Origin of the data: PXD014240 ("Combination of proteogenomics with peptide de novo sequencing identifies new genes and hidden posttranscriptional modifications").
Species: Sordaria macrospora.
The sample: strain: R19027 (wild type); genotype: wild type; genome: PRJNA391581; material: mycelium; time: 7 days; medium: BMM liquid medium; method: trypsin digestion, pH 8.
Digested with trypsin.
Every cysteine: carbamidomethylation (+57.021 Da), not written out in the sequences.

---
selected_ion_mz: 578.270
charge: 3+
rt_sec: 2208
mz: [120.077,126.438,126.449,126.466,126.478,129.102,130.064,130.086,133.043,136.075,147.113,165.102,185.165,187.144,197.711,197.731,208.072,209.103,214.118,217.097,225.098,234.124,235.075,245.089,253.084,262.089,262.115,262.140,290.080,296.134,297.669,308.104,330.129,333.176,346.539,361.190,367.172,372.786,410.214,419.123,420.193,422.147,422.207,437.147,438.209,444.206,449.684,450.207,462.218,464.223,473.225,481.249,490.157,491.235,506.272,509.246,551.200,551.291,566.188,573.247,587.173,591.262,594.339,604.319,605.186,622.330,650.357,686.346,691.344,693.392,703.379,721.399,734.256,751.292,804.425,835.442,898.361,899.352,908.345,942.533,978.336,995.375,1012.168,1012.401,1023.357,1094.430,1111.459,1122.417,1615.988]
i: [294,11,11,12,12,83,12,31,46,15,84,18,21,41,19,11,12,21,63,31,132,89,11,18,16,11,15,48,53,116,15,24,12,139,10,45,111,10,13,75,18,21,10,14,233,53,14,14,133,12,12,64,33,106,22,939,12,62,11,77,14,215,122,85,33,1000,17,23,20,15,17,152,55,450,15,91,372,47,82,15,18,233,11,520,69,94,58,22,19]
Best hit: SHAAAALVNFCEEADK 0.99
Mods: only the fixed ones | Elemental formula: C73H113N21O26S | Intensity explained: 80% | Protein match: Importin N-terminal domain-containing protein (SMACR_03526, A0A8S9A677) | Residues: 472-487
Identified fragments: 129.102 [y1-18] | 130.086 [y1-17] | 133.043 [imm. C(cam)] | 147.113 [y1] | 209.103 [internal HA] | 214.118 [internal VN] | 225.098 [b2] | 262.140 [y2] | 290.080 [internal CE] | 296.134 [b3] | 308.104 [internal FC] | 330.129 [internal EEA] | 333.176 [y3] | 361.190 [internal VNF] | 367.172 [b4] | 410.214 [a5] | 419.123 [internal CEE] | 422.147 [internal NFC] | 437.147 [internal FCE] | 438.209 [b5] | 444.206 [y4-18] | 449.684 [y7^2] | 462.218 [y4] | 481.249 [a6] | 490.157 [internal CEEA] | 491.235 [b6-18] | 509.246 [b6] | 566.188 [internal FCEE] | 573.247 [y5-18] | 591.262 [y5] | 594.339 [a7] | 604.319 [b7-18] | 622.330 [b7] | 721.399 [b8] | 751.292 [y6] | 835.442 [b9] | 898.361 [y7] | 995.375 [y8-17] | 1012.401 [y8]